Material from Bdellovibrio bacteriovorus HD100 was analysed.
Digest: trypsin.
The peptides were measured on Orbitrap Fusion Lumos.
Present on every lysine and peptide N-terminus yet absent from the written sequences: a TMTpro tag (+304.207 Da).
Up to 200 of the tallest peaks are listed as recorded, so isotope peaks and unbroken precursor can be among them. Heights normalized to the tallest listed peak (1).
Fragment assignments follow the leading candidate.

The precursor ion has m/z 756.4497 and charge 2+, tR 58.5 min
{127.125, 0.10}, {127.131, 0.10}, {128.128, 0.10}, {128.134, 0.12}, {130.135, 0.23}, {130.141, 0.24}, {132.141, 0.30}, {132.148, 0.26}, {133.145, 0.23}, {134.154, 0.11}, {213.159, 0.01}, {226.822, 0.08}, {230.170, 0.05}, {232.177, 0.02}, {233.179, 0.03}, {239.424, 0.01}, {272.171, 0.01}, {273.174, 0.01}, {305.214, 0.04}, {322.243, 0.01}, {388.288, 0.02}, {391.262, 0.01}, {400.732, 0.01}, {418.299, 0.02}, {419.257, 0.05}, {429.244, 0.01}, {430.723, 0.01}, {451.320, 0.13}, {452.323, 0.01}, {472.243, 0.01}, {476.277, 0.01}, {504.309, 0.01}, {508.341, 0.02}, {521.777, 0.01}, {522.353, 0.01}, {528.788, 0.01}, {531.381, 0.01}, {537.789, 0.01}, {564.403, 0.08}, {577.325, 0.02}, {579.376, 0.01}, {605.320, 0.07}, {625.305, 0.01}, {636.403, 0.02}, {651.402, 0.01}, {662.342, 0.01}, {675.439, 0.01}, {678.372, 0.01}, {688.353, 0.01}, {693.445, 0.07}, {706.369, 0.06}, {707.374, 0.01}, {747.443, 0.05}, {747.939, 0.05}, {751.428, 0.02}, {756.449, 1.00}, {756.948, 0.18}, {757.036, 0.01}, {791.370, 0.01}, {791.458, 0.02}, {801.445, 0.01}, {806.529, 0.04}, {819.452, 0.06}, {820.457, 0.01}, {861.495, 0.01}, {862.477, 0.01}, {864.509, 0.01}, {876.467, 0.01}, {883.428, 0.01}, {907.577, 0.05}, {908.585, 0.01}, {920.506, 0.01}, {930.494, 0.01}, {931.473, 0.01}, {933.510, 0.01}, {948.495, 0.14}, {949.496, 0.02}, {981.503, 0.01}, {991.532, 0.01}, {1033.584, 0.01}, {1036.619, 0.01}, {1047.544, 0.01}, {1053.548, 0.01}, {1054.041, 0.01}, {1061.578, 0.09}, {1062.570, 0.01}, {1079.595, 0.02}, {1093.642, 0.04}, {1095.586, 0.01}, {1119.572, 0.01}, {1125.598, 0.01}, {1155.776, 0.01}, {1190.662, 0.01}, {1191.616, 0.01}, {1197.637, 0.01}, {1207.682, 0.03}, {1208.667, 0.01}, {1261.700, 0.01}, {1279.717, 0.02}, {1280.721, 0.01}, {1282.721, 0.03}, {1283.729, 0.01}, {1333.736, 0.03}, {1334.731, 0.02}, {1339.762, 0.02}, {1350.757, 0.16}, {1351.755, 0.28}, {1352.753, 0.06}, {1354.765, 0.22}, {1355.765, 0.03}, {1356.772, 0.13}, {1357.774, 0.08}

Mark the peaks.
{"756.45": "parent++", "132.14": "reporter ion", "132.15": "reporter ion", "130.14": "reporter ion", "130.14": "reporter ion", "133.15": "reporter ion", "756.95": "parent++ iso1", "948.50": "b6", "451.32": "y1", "128.13": "reporter ion", "134.15": "reporter ion", "128.13": "reporter ion", "127.13": "reporter ion", "127.13": "reporter ion", "1061.58": "b7", "564.40": "y2", "605.32": "b3", "693.45": "y3", "706.37": "b4", "819.45": "b5", "419.26": "b1", "747.94": "parent-NH3++", "907.58": "y5", "747.44": "parent-H2O++", "305.21": "cleaved tag", "1093.64": "y7", "806.53": "y4", "577.33": "a3", "949.50": "b6 iso1", "791.46": "a5", "801.45": "b5-H2O", "476.28": "b2", "1033.58": "a7", "675.44": "y3-H2O", "452.32": "y1 iso1", "1036.62": "y6", "391.26": "a1", "707.37": "b4 iso1", "931.47": "b6-NH3", "908.59": "y5 iso1", "678.37": "a4", "820.46": "b5 iso1", "688.35": "b4-H2O"}

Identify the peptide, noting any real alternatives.
NGETLELK [almost certain, 99%]
Likely co-fragmented peptide: ILSEDEAK (2+, m/z 756.94): y2 522.35, b2 531.38, y3 651.40, b5 862.48, b6 991.53, y7 1095.59